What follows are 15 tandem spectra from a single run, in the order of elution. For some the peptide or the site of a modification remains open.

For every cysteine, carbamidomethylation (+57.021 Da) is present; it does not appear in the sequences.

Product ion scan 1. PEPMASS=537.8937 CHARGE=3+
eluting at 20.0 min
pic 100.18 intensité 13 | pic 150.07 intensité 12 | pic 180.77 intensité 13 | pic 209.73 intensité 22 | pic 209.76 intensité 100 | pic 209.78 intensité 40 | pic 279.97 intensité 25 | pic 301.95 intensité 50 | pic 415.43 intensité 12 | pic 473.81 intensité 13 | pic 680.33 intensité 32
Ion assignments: nothing assigned
Proposed peptide: unidentified

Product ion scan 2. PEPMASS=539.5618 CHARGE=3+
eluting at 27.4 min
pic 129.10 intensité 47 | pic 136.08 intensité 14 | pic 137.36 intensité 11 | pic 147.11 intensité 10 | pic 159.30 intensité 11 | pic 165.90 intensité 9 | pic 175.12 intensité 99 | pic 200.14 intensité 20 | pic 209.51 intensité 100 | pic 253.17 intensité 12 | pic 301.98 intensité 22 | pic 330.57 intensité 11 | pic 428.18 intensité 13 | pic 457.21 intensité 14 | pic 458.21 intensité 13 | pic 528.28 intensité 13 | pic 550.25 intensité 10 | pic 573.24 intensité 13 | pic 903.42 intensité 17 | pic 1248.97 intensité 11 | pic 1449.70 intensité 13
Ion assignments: nothing assigned
Proposed peptide: no confident match

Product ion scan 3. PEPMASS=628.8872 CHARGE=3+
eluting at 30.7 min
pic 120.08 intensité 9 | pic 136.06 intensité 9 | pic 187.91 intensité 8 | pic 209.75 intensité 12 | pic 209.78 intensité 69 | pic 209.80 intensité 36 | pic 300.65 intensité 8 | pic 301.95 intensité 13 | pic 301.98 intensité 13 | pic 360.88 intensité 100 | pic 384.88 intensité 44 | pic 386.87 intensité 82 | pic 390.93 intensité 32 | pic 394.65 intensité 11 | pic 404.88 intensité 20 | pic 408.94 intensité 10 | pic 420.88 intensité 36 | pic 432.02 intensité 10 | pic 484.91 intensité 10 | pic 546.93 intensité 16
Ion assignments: nothing assigned
Proposed peptide: none found

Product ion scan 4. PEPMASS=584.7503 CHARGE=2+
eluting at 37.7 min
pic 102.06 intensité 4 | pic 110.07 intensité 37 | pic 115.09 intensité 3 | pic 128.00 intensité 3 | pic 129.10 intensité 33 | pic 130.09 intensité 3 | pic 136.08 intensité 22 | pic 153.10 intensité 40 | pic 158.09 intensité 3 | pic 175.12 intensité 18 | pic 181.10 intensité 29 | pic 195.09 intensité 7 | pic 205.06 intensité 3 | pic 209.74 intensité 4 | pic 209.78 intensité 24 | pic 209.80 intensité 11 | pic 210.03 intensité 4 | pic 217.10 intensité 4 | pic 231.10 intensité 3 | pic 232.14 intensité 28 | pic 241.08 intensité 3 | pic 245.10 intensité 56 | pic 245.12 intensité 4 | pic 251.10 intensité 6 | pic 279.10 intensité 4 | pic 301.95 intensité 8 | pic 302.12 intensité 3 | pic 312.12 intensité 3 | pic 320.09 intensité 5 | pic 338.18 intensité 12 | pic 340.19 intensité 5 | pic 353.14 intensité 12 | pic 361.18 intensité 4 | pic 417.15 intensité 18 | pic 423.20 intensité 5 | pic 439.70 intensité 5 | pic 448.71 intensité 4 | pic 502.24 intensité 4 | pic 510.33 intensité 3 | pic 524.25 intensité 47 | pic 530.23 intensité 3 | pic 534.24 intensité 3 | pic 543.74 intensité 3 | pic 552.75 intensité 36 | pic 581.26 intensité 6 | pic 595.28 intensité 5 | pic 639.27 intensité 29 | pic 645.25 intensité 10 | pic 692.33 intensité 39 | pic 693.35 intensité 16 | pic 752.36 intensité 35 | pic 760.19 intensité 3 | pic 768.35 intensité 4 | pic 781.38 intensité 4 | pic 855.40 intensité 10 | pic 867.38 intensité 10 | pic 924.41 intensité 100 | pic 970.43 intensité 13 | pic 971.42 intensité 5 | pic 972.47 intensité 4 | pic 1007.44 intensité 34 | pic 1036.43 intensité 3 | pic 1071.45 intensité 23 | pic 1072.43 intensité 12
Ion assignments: 102.06 is E immonium, 136.08 is Y immonium, 158.09 is y1-NH3, 175.12 is y1, 181.10 is b2-CH4SO, 205.06 is internal-M[Oxidation]G, 217.10 is a2, 232.14 is y2, 245.10 is b2, 251.10 is internal-DY-CO, 279.10 is internal-DY, 302.12 is b3, 320.09 is internal-M[Oxidation]GD, 353.14 is b4-CH4SO, 361.18 is y3, 417.15 is b4, 502.24 is a5, 524.25 is y4, 530.23 is b5, 552.75 is p-CH4SO++, 581.26 is b6-CH4SO, 639.27 is y5, 645.25 is b6, 752.36 is y6, 867.38 is y7, 924.41 is y8, 1007.44 is y9-CH4SO, 1071.45 is y9
Proposed peptide: PM[Oxidation]GDIDYEGR, 90%
Calculated mass: 1167.4866 Da
Intensity explained: 61%

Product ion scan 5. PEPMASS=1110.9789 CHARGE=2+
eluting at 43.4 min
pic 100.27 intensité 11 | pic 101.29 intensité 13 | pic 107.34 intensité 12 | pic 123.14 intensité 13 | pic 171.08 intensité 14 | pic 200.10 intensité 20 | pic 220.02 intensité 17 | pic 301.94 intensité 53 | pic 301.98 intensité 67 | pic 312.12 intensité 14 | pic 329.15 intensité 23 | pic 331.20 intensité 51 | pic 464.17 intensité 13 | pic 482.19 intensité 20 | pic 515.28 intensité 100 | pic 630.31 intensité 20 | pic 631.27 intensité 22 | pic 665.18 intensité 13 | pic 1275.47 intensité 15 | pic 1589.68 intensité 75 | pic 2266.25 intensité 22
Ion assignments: nothing assigned
Proposed peptide: unknown
A peptide near this m/z would explain some peaks: QAESTNPSDETDSLDDPSPSK, charge 2, m/z 1110.48; its peaks: 200.10 is b2, 329.15 is b3, 331.20 is y3, 515.28 is y5, 630.31 is y6, 631.27 is b6, 1589.68 is y15

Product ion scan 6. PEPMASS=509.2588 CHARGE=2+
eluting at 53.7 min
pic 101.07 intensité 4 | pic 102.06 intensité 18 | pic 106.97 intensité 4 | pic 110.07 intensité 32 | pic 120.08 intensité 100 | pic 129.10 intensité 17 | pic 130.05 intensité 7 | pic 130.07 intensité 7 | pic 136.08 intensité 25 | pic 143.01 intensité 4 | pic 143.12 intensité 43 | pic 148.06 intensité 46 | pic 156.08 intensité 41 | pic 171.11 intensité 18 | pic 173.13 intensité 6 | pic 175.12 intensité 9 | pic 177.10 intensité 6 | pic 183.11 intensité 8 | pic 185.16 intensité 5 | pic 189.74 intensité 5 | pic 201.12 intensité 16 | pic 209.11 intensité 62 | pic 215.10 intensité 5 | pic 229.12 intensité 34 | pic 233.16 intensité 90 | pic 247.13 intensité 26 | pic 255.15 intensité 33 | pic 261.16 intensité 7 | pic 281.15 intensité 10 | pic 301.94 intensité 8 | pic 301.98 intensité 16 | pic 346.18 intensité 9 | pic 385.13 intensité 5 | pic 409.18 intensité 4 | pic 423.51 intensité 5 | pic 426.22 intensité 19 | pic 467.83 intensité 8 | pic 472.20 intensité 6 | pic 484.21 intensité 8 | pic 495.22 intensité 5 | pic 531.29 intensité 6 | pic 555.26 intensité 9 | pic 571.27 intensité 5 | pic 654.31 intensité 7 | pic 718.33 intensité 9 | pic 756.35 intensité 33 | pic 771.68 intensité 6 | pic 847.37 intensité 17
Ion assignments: 102.06 is E immonium, 130.05 is y1-H2O, 148.06 is y1, 215.10 is b2, 229.12 is y2-H2O, 247.13 is y2, 472.20 is b4, 571.27 is b5, 654.31 is b6-H2O
Proposed peptide: VDQEVTVVE, 85%; other, 15%
Calculated mass: 1016.5026 Da
Intensity explained: 18%

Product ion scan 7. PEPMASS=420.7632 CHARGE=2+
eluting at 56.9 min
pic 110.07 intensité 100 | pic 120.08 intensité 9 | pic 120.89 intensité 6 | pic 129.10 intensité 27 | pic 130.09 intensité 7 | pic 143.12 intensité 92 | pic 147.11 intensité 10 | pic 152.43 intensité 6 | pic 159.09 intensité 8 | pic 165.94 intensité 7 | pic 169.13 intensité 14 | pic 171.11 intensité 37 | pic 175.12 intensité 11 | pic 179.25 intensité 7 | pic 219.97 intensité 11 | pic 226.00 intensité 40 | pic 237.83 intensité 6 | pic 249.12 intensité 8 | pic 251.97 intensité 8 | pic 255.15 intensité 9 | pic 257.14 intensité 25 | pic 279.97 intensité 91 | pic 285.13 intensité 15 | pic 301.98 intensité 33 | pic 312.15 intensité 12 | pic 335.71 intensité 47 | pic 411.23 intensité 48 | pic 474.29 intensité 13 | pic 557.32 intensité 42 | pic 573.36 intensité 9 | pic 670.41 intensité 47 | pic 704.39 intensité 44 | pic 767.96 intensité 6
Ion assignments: 129.10 is y1-H2O, 130.09 is y1-NH3, 143.12 is a2, 147.11 is y1, 171.11 is b2, 312.15 is internal-PVD, 335.71 is y6++, 411.23 is internal-VPVD, 474.29 is y4, 573.36 is y5, 670.41 is y6
Proposed peptide: AVPVDVIK, 80%; other, 20%

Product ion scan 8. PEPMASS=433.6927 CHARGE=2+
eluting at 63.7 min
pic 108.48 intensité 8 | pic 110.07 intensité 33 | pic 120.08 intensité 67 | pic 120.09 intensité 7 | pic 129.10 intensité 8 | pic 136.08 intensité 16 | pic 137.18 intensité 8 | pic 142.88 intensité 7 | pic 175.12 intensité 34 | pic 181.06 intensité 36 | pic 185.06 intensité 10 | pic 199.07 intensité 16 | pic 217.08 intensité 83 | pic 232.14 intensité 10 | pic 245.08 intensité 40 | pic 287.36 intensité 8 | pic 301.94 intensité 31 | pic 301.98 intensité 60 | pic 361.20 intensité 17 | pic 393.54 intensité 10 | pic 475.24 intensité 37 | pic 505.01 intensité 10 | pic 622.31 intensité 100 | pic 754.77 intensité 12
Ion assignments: nothing assigned
Proposed peptide: none found

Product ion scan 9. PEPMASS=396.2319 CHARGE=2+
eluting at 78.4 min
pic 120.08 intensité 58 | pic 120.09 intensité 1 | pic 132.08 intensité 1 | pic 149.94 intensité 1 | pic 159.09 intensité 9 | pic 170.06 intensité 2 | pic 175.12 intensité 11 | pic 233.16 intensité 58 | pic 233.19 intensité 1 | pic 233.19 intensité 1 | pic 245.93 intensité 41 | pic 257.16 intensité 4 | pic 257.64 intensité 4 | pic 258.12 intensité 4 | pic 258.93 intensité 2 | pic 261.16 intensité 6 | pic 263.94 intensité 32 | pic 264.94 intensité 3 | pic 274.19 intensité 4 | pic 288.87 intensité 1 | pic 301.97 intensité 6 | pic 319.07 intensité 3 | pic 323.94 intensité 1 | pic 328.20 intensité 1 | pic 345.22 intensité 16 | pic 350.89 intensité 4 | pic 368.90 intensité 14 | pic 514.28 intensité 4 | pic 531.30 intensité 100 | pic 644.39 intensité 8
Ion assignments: 120.08 is F immonium, 175.12 is y1, 233.16 is a2, 257.16 is y2-NH3, 261.16 is b2, 274.19 is y2, 328.20 is y3-NH3, 345.22 is y3
Proposed peptide: FLNAAVR with an M+1 precursor, 25%; other, 75%

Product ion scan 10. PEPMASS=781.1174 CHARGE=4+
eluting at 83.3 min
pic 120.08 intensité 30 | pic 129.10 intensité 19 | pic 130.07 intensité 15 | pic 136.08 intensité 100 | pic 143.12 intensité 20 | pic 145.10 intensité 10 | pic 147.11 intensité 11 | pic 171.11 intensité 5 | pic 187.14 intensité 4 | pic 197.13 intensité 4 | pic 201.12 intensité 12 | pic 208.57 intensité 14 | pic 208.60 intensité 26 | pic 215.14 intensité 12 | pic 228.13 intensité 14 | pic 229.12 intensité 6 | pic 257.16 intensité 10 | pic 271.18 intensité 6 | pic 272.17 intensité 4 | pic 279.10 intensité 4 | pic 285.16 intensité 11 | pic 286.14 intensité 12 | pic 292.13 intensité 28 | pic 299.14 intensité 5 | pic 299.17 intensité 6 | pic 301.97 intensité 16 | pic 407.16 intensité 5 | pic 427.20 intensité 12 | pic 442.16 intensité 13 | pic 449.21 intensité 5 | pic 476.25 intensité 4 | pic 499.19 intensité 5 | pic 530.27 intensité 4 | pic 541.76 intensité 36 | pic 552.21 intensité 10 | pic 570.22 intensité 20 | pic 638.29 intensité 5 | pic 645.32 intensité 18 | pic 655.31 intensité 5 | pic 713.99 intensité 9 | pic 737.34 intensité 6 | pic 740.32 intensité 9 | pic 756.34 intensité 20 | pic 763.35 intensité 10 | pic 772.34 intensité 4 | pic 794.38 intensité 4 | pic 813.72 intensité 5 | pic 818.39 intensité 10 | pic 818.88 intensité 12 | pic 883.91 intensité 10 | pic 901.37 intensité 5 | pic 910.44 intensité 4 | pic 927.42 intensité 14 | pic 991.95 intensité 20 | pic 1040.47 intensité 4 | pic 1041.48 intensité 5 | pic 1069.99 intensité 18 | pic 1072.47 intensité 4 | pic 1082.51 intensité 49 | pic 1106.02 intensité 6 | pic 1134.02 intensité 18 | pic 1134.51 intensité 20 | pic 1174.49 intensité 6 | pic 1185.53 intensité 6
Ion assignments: nothing assigned
Proposed peptide: unidentified

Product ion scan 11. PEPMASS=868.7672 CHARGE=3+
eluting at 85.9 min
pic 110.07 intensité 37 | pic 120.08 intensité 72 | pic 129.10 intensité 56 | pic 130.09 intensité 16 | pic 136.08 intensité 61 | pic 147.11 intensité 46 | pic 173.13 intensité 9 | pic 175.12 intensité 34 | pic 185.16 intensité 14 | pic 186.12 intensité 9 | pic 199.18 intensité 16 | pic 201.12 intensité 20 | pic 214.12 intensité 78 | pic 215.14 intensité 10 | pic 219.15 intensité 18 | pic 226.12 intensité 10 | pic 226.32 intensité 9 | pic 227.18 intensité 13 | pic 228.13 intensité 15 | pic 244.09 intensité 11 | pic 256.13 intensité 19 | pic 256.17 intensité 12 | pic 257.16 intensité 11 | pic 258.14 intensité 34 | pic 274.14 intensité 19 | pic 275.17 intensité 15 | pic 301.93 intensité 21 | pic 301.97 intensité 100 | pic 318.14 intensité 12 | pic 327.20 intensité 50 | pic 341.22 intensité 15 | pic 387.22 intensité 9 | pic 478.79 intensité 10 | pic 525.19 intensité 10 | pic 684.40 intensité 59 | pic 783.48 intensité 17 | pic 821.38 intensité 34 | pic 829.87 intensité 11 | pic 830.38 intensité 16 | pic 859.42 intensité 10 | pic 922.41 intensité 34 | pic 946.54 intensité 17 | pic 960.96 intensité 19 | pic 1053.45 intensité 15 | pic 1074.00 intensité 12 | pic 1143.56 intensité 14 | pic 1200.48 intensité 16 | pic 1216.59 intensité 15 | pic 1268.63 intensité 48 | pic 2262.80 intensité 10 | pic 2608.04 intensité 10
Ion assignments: 110.07 is H immonium, 120.08 is F immonium, 129.10 is y1-H2O, 130.09 is y1-NH3, 136.08 is Y immonium, 147.11 is y1, 257.16 is y2-H2O, 258.14 is y2-NH3, 275.17 is y2, 684.40 is y6, 783.48 is y7, 821.38 is b14-NH3++, 829.87 is b14++, 946.54 is y8, 960.96 is b16++, 1143.56 is b9
Proposed peptide: YRDFYIVGESYAGHYVPQLAQK, 90%
Calculated mass: 2603.2809 Da
Intensity explained: 41%

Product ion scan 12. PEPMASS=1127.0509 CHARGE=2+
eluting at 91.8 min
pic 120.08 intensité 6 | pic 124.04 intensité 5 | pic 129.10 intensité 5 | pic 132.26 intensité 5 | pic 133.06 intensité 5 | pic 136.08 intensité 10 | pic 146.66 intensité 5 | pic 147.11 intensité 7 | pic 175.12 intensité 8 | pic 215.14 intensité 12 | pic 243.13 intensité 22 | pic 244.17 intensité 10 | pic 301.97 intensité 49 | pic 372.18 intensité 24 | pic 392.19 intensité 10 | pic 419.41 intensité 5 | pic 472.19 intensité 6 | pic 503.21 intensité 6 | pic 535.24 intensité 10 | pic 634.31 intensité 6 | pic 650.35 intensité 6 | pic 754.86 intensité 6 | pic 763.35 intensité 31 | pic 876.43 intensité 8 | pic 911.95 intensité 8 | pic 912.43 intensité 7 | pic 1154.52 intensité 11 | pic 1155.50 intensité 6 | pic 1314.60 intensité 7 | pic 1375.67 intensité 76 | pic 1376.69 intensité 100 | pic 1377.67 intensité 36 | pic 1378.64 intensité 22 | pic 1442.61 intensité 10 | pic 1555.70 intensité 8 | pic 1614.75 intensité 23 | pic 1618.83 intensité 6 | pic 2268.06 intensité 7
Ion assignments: nothing assigned
Proposed peptide: unknown

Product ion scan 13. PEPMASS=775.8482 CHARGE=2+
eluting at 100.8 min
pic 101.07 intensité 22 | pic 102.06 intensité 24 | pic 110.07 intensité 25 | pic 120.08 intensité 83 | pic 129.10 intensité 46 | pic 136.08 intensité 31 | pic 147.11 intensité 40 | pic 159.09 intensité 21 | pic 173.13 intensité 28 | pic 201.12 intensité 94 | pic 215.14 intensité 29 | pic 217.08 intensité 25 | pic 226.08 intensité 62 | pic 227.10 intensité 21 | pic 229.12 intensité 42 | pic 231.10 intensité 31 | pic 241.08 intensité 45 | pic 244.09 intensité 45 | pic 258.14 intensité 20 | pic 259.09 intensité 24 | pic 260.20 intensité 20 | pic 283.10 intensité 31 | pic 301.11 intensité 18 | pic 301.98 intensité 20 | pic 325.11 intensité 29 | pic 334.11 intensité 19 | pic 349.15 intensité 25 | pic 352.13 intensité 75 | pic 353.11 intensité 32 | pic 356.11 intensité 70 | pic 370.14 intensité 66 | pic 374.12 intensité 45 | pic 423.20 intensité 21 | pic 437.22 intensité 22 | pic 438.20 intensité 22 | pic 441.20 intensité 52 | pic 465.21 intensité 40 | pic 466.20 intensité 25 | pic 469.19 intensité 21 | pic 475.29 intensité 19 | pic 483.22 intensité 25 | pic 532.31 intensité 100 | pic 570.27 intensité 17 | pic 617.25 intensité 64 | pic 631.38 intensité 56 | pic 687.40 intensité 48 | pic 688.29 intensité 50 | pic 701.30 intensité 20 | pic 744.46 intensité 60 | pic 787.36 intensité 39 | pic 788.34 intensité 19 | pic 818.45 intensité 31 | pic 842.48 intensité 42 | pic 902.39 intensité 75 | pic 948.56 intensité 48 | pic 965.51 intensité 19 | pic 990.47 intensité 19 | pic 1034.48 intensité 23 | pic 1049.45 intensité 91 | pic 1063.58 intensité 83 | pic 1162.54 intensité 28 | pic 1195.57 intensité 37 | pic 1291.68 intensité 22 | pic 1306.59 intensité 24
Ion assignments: nothing assigned
Proposed peptide: unassigned
A peptide near this m/z would explain some peaks: EEDIDGFLVGGASLK, charge 2, m/z 775.39; its peaks: 147.11 is y1, 259.09 is b2, 260.20 is y2, 374.12 is b3, 475.29 is y5, 532.31 is y6, 631.38 is y7, 744.46 is y8, 1063.58 is y11

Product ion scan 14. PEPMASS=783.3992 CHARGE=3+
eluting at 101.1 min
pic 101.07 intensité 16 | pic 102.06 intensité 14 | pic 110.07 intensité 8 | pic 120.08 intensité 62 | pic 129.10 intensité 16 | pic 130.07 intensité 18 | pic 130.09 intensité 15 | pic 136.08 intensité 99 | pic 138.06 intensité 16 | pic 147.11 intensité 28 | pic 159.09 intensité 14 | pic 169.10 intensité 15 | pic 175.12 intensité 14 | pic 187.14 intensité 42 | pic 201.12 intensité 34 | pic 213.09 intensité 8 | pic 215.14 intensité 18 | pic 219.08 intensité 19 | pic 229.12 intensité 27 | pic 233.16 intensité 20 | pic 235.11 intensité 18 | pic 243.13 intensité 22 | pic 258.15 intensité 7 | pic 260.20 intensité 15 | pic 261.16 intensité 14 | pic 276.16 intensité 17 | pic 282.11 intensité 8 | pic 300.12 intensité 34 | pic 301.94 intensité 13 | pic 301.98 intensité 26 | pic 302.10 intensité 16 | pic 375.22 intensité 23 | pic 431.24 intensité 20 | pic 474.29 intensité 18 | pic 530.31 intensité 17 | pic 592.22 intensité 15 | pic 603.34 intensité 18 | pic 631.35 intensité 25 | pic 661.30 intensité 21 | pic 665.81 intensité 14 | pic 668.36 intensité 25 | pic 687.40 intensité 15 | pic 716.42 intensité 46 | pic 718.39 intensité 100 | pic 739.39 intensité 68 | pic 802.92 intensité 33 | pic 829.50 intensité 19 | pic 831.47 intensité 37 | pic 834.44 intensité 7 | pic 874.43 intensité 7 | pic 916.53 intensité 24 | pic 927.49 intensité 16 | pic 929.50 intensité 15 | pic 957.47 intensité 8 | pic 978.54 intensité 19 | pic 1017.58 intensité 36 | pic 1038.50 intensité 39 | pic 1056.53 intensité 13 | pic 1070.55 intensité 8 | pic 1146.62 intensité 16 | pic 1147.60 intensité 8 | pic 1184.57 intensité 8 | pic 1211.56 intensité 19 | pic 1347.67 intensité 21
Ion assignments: nothing assigned
Proposed peptide: no reliable match

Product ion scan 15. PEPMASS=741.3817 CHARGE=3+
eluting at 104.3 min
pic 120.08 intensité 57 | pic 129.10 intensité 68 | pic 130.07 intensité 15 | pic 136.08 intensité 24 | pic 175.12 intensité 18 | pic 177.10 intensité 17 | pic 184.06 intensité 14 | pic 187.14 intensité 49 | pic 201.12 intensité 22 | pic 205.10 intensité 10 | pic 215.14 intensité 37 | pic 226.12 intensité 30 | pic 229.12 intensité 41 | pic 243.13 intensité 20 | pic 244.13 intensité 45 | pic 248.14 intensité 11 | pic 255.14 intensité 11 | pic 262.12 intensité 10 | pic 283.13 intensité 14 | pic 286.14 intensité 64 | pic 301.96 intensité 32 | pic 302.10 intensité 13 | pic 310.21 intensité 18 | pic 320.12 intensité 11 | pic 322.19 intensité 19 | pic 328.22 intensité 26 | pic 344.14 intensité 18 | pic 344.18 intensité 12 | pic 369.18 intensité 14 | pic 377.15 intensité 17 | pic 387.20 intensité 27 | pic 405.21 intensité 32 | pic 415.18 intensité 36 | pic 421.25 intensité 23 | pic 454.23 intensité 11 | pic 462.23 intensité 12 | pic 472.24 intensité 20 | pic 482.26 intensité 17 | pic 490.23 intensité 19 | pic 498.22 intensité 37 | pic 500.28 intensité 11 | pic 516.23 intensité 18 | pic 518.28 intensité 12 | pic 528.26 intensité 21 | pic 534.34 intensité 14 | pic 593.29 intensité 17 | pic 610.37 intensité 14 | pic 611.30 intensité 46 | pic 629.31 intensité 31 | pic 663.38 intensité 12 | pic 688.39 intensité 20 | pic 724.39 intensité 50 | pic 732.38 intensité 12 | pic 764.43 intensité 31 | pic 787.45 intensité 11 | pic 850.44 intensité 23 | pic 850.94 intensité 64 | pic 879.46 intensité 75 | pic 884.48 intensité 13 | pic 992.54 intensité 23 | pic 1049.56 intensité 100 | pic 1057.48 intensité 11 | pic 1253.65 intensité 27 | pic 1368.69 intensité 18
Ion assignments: nothing assigned
Proposed peptide: unidentified

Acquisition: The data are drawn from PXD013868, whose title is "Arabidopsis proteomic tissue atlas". The sample derives from Arabidopsis thaliana. The digest was prepared with trypsin. Mass spectrometer: Q Exactive HF. Fragmentation method: HCD.